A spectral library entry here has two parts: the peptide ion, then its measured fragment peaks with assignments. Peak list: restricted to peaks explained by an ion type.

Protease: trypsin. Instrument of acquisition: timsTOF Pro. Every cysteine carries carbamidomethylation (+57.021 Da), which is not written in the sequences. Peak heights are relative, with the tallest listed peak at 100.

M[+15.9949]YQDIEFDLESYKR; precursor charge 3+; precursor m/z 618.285
244.091;3 "int QD"
277.154;5 "y4++"
283.108;12 "a2"
292.128;4 "int YQ"
303.214;4 "y2"
311.108;4 "b2"
375.167;5 "b3-CH4SO"
407.151;10 "int YQD"
439.161;10 "b3"
466.271;15 "y3"
490.189;5 "b4-CH4SO"
529.267;6 "y8++"
553.308;71 "y4"
554.189;15 "b4"
593.784;4 "y9++"
603.274;7 "b5-CH4SO"
664.335;4 "y5-H2O"
665.321;6 "y5-NH3"
682.352;100 "y5"
732.317;22 "b6-CH4SO"
795.431;86 "y6"
796.312;5 "b6"
879.381;7 "b7-CH4SO"
892.448;3 "y7-H2O"
910.459;58 "y7"
1041.394;7 "b8-NH3"
1057.531;36 "y8"
1186.572;19 "y9"
1524.725;14 "y12-H2O"
Est. probability: 0.99

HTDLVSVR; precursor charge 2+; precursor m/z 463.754
217.080;3 "int TD"
257.162;4 "y2-NH3"
274.185;2 "y2"
330.165;15 "int TDL"
336.129;8 "b3-H2O"
344.193;4 "y3-NH3"
354.138;3 "b3"
429.230;2 "int TDLV"
449.213;2 "b4-H2O"
460.285;4 "y4"
467.221;8 "b4"
573.368;52 "y5"
635.308;9 "b6-H2O"
653.322;3 "b6"
670.381;6 "y6-H2O"
688.395;47 "y6"
789.441;100 "y7"
Est. probability: 0.99

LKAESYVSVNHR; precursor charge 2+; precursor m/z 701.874
442.267;7 "b4"
612.321;6 "y5"
692.362;6 "b6"
791.426;7 "b7"
874.449;6 "y7"
961.471;3 "y8"
1090.515;7 "y9"
1161.567;22 "y10"
1402.735;100 "precursor"
Est. probability: 0.99